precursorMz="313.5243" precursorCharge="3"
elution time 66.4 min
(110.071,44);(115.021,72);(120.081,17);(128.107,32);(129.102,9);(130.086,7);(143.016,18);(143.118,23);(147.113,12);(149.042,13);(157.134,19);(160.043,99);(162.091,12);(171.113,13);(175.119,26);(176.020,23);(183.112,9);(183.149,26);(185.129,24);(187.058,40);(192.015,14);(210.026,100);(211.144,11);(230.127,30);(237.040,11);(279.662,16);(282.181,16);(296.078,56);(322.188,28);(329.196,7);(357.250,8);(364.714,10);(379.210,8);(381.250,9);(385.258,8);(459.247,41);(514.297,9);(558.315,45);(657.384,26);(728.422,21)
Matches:
  PLAVVHFR	0.99
Chemical formula: C45H71N13O9; From protein: Large ribosomal subunit protein uL2 (RpL8, Q5UAT2); Location: 57-64; Species: Bombyx mori; Neutral mass: 937.551 Da; Termini: one end was not made by the enzyme
Fragment annotation: 558.315 y4 | 110.071 immonium H | 459.247 y3 | 230.127 y3(2+) | 322.188 y2 | 183.149 a2 | 657.384 y5 | 175.119 y1 | 728.422 y6 | 120.081 immonium F | 282.181 b3 | 279.662 y4(2+) | 211.144 b2 | 364.714 y6(2+) | 381.250 b4 | 329.196 y5(2+)

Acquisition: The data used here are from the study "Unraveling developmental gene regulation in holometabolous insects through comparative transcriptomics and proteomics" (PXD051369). The origin of the sample is Bombyx mori. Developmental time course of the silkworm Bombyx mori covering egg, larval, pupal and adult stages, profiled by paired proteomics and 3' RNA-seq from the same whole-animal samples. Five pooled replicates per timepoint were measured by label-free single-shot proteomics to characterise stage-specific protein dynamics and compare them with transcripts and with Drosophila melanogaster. Conditions of this sample: material: whole animal; time: pupa, day 3 post-pupation; stage: pupa. The digestion used trypsin. Acquisition details: instrument Orbitrap Exploris 480, fragmentation HCD.